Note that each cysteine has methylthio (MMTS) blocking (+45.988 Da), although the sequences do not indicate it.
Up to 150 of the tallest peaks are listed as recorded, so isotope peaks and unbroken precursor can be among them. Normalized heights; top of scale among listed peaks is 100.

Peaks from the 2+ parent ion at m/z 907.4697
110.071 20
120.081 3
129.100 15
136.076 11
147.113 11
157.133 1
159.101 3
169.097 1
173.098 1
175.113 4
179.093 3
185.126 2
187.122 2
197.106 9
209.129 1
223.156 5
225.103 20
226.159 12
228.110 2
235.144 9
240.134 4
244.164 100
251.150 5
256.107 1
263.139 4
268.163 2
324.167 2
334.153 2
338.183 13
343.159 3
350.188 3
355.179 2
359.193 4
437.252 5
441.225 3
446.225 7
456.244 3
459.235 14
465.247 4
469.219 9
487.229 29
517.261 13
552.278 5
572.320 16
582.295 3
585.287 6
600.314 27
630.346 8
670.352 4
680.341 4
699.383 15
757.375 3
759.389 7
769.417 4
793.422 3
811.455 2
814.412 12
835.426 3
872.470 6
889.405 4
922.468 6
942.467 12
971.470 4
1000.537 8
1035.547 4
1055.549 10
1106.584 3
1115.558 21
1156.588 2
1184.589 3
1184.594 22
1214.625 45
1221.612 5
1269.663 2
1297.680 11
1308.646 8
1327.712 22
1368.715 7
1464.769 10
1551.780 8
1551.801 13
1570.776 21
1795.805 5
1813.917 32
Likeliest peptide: YVSHIVDQLEIASDPK
Posterior probability: 0.99
Mods: none
Chemical formula: C81H128N20O27
Error: -0.5 ppm
Bond coverage: 14 of 15
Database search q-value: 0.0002
From protein: Collagen alpha-3(VI) chain (EOD39_2079, A0A444U4C8)
Position in protein: 4025-4040
Observed mass: 1812.925 Da
Residues whose order the peaks leave open: Y1-V2
Identified fragments: y2 at 244.164 | y11 at 1214.625 | b4 at 487.229 | b5 at 600.314 | y12 at 1327.712 | b10 at 1184.594 | y10 at 1115.558 | b14 at 1570.776 | immonium H at 110.071 | a5 at 572.320 | b6 at 699.383 | a4 at 459.235 | y5 at 517.261 | int(SHI) at 338.183 | y14 at 1551.801 | b7 at 814.412 | b8 at 942.467 | b11 at 1297.680 | y1 at 147.113 | immonium Y at 136.076 | b9 at 1055.549 | y13 at 1464.769 | a2 at 235.144 | b4-H2O at 469.219 | y6 at 630.346 | y9 at 1000.537 | y4 at 446.225 | b12 at 1368.715 | y7 at 759.389 | y8 at 872.470 | int(HI-CO) at 223.156 | int(VSHI) at 437.252 | int(HI) at 251.150 | int(HIVD) at 465.247 | b2 at 263.139 | y3 at 359.193 | int(IVDQ) at 456.244 | int(VDQ) at 343.159 | int(IA) at 185.126 | int(VSH) at 324.167 | int(IA-CO) at 157.133

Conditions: Biological source: Acipenser baerii. Sample conditions: material: seminal plasma; treatment: LH-RH injection. Proteins were proteolysed with trypsin. For these measurements the instrument was Orbitrap Exploris 480.